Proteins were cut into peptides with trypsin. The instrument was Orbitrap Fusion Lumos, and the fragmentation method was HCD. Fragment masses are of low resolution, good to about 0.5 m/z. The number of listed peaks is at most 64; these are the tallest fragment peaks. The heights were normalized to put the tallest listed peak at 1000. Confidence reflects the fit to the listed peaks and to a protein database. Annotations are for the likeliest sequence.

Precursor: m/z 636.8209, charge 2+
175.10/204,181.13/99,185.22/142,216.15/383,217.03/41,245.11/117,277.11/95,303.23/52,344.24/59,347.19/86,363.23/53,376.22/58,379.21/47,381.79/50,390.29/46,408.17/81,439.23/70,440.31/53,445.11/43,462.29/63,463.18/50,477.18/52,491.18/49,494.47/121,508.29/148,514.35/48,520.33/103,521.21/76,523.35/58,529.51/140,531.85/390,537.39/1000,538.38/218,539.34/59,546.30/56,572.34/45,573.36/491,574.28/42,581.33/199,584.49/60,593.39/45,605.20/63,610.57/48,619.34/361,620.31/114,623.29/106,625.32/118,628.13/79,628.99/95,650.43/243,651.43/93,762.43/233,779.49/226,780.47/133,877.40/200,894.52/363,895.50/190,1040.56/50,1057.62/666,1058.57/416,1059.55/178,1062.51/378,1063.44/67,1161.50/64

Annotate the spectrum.
y(1) 175.10, b(2) 216.15, y(2) 303.23, b(3) 379.21, y(6)++ 390.29, y(3) 440.31, b(4)-NH3 477.18, y(4)-NH3 or y(8)-H2O++ 520.33, y(8)++ 529.51, y(4) 537.39, y(4) 13C 538.38, y(9)++ 593.39, b(5)-H2O 605.20, b(5) 623.29, y(5) 650.43, y(5) 13C 651.43, y(6)-NH3 762.43, y(6) 779.49, y(6) 13C 780.47, y(7)-NH3 877.40, y(7) 894.52, y(7) 13C 895.50, y(8)-NH3 1040.56, y(8) 1057.62, y(8) 13C 1058.57

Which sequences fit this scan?
1. SQYDEIPHKR 0.99